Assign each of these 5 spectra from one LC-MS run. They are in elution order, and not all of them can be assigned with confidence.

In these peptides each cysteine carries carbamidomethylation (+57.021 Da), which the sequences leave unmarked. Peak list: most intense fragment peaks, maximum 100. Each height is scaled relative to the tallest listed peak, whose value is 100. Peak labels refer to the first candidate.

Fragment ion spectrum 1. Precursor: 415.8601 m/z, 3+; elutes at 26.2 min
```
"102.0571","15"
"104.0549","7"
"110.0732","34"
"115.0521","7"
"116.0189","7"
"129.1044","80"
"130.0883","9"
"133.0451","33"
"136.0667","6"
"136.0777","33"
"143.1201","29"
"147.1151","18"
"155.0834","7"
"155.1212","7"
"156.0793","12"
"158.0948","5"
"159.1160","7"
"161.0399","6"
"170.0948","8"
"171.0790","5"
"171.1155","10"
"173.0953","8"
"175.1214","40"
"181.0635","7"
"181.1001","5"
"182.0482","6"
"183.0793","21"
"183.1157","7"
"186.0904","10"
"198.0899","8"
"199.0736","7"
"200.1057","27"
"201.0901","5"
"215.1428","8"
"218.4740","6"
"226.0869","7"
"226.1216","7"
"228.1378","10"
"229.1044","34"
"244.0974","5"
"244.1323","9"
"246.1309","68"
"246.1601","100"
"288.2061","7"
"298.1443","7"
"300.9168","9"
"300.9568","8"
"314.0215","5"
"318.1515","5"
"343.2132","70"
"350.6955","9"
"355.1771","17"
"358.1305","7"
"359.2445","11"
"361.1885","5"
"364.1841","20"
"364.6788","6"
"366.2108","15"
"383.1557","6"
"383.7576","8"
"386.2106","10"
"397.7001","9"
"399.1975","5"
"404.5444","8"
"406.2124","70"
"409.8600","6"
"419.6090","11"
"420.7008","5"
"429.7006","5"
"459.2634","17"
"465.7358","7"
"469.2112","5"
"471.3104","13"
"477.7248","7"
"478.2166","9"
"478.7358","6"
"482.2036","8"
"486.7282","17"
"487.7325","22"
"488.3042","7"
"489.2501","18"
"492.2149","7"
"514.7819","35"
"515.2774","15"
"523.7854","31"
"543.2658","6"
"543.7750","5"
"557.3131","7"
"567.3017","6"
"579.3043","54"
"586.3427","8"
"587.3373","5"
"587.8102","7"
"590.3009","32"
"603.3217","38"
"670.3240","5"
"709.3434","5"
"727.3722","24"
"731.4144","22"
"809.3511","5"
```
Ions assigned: 104.0549 immonium M, 110.0732 immonium H, 133.0451 a1, 158.0948 y1-NH3, 175.1214 y1, 181.1001 y3^2, 246.1309 a2, 246.1601 y2, 355.1771 y6-H2O^2, 361.1885 y3, 364.1841 y6^2, 383.1557 int(NMH), 409.8600 parent-H2O^3, 420.7008 y7-H2O^2, 429.7006 y7^2, 477.7248 y8-H2O^2, 478.2166 y8-NH3^2, 482.2036 int(HTQD), 486.7282 y8^2, 489.2501 y4, 543.2658 y9^2, 590.3009 y5, 709.3434 y6-H2O
Top hit: CLNMHTQDAR
ID confidence: near certain
Other candidates: none
Measured neutral mass: 1244.558 Da
Specificity: one end was not made by the enzyme

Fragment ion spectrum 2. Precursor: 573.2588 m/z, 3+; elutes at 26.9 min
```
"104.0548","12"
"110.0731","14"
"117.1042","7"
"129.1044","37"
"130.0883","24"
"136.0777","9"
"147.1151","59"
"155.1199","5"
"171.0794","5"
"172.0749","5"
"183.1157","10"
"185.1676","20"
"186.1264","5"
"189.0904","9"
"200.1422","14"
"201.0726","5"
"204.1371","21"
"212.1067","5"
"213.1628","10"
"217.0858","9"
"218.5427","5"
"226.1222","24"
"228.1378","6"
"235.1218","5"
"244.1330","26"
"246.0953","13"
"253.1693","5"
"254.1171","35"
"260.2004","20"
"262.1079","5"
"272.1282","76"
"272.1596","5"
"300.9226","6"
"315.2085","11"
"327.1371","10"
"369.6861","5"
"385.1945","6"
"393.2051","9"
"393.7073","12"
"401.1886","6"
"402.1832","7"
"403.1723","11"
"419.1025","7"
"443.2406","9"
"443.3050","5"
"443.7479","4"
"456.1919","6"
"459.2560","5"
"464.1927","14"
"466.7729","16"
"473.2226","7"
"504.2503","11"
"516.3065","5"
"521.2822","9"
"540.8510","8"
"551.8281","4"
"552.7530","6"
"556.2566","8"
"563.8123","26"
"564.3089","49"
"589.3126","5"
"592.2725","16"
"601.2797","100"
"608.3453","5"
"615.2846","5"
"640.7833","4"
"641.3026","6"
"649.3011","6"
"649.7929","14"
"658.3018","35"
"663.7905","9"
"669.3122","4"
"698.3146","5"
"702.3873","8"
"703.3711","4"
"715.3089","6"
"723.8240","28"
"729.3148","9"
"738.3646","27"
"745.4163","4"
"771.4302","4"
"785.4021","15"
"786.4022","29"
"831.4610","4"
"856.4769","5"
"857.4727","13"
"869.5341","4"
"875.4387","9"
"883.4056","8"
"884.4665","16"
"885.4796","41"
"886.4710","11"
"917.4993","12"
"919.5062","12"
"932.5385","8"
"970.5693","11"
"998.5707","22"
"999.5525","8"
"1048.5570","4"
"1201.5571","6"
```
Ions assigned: 104.0548 immonium M, 110.0731 immonium H, 129.1044 y1-H2O, 130.0883 y1-NH3, 147.1151 y1, 172.0749 int(GGG), 186.1264 y2-H2O, 204.1371 y2, 244.1330 a3, 254.1171 b3-H2O, 272.1282 b3, 327.1371 int(PND), 369.6861 y8^2, 403.1723 b4, 464.1927 int(PNDH), 504.2503 y6, 552.7530 y11^2, 592.2725 y12-H2O^2, 601.2797 y12^2, 649.3011 y13-H2O^2, 649.7929 y13-NH3^2, 658.3018 y13^2, 698.3146 int(PNDHPH), 715.3089 y14-NH3^2, 723.8240 y14^2, 738.3646 y8, 1201.5571 y12
Top hit: [Formyl]-GSVMNPNDHPHGGGEGK
ID confidence: toss-up
Other candidates: GS[Formyl]VMNPNDHPHGGGEGK, long shot
Too few site-determining ions to place the modification firmly.
Measured neutral mass: 1716.755 Da

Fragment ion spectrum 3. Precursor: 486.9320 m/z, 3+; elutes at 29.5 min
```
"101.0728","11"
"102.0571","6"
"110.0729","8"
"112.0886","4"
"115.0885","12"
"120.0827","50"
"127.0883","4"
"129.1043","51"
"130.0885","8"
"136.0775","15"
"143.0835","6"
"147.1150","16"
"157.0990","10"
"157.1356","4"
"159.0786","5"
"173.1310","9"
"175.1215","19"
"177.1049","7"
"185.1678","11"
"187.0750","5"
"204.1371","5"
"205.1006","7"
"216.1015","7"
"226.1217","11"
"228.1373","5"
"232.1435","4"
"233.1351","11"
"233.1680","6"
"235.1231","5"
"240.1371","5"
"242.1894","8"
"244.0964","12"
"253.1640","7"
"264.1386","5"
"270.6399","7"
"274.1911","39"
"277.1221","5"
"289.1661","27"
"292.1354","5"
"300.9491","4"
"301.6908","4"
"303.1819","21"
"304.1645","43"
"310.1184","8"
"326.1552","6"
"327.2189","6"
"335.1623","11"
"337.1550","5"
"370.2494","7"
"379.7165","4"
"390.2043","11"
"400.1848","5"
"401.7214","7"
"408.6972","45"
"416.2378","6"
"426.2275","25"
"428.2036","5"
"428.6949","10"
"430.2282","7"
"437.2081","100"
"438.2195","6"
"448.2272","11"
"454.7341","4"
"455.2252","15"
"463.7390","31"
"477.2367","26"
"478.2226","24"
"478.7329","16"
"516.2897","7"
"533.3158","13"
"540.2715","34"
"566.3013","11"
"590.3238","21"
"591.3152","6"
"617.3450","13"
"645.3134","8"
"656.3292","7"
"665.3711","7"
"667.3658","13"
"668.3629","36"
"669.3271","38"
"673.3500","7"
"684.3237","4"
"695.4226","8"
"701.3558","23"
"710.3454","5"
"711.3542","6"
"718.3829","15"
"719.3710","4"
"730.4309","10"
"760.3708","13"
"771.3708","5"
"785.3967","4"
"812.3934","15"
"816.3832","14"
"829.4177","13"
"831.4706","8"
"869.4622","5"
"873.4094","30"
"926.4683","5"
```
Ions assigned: 101.0728 immonium Q, 102.0571 immonium E, 129.1043 y1-H2O, 130.0885 y1-NH3, 136.0775 immonium Y, 147.1150 y1, 242.1894 b2, 244.0964 int(GGE), 337.1550 int(PQ[Ammonia-loss]Q), 370.2494 b3, 390.2043 y4, 426.2275 b7-H2O^2, 454.7341 y9-H2O^2, 455.2252 y9-NH3^2, 463.7390 y9^2, 477.2367 y5, 516.2897 b4-NH3, 533.3158 b4, 590.3238 y6, 673.3500 y12^2, 701.3558 y7-NH3, 718.3829 y7, 812.3934 y8-NH3, 829.4177 y8, 869.4622 b7, 926.4683 y9
Top hit: LKQYPQ[Ammonia-loss]QLSGGEK
ID confidence: toss-up
Other candidates: LKQYPQQ[Ammonia-loss]LSGGEK, long shot
Too few site-determining ions to place the modification firmly.
Measured neutral mass: 1457.774 Da

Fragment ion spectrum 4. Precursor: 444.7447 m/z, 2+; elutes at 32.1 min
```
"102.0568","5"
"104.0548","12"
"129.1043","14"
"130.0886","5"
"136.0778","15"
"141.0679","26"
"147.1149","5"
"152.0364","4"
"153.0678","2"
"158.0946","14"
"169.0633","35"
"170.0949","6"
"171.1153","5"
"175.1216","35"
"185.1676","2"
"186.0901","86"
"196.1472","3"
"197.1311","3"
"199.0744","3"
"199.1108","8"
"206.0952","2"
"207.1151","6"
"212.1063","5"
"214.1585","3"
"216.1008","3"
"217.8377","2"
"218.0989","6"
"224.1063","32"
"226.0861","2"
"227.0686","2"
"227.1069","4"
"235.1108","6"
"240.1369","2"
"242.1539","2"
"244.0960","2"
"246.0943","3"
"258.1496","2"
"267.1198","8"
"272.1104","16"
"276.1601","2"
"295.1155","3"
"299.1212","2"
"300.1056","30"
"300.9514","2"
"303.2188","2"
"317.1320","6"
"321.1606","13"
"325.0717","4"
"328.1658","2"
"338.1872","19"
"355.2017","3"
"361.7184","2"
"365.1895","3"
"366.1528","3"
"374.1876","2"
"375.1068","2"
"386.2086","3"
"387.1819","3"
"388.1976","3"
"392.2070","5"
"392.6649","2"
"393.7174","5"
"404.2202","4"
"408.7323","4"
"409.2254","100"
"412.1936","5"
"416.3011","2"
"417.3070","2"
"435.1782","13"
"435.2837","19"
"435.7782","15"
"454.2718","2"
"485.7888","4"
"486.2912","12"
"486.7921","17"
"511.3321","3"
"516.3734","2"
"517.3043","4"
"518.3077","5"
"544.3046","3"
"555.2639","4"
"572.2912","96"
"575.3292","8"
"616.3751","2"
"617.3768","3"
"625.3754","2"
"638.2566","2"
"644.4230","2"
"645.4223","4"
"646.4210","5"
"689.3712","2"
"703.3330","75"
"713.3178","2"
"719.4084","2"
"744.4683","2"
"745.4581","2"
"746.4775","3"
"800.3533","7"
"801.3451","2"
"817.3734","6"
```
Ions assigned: 104.0548 immonium M, 129.1043 y1-H2O, 130.0886 y1-NH3, 147.1149 y1, 171.1153 a2, 199.1108 b2, 361.7184 y7-CH4SO^2, 365.1895 y3, 393.7174 y7^2, 511.3321 y5-CH4SO, 575.3292 y5, 625.3754 y6-CH4SO, 689.3712 y6
Top hit: TPNPLAM[Oxidation]K selected as M+1
ID confidence: likely
Other candidates: none
Measured neutral mass: 887.475 Da (M+1 peak)

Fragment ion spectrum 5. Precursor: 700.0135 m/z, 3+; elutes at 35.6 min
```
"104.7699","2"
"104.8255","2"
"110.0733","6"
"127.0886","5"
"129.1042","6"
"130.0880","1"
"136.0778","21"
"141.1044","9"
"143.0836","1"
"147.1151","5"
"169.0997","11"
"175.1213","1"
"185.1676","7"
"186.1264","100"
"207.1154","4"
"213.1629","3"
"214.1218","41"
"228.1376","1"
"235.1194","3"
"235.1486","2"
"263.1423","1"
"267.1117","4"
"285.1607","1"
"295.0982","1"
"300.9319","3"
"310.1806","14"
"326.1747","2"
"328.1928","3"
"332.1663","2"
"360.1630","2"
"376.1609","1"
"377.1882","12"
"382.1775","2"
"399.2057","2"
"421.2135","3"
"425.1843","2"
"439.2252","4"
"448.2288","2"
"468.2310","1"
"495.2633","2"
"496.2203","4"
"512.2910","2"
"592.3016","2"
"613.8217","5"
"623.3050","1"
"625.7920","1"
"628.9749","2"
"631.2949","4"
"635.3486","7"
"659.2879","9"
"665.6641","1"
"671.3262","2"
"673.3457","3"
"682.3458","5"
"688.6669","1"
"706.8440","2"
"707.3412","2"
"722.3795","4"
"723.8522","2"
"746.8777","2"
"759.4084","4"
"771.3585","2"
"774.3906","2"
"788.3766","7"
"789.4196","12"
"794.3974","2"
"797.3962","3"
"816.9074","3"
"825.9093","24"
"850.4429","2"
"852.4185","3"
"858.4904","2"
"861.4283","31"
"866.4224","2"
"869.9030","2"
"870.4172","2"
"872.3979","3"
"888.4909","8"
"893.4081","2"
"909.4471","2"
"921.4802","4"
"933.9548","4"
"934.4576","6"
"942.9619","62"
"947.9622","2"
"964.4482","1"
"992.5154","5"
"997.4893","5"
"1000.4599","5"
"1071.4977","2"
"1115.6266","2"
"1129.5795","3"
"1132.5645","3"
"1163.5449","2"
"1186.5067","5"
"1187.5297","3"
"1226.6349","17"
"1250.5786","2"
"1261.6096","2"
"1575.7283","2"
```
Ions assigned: 110.0733 immonium H, 129.1042 y1-H2O, 130.0880 y1-NH3, 136.0778 immonium Y, 143.0836 int(AA), 147.1151 y1, 186.1264 a2, 214.1218 b2, 235.1486 int(VY-CO), 263.1423 int(VY), 267.1117 int(EH), 310.1806 y2, 326.1747 int(PVE), 360.1630 b3-NH3, 377.1882 b3, 421.2135 y3-H2O, 425.1843 int(GTEH), 439.2252 y3, 448.2288 b4, 613.8217 y11^2, 628.9749 y17^3, 635.3486 y5, 673.3457 y12-H2O^2, 682.3458 y12^2, 722.3795 y6, 746.8777 y13^2, 797.3962 y14^2, 816.9074 y15-H2O^2, 825.9093 y15^2, 850.4429 y7, 852.4185 y16-H2O^2, 861.4283 y16^2, 872.3979 b8, 921.4802 y8, 933.9548 y17-H2O^2, 934.4576 y17-H2O^2 13C, 942.9619 y17^2, 992.5154 y9, 1129.5795 y10, 1226.6349 y11
Top hit: NVYAGTEHPHAAQSPVEYK
ID confidence: near certain
Other candidates: none
Measured neutral mass: 2097.019 Da
Specificity: one end was not made by the enzyme

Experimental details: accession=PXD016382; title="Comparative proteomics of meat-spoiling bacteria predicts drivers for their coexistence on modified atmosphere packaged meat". Digestion protease: trypsin. Instrument used: Q Exactive HF-X. Fragmentation used: HCD.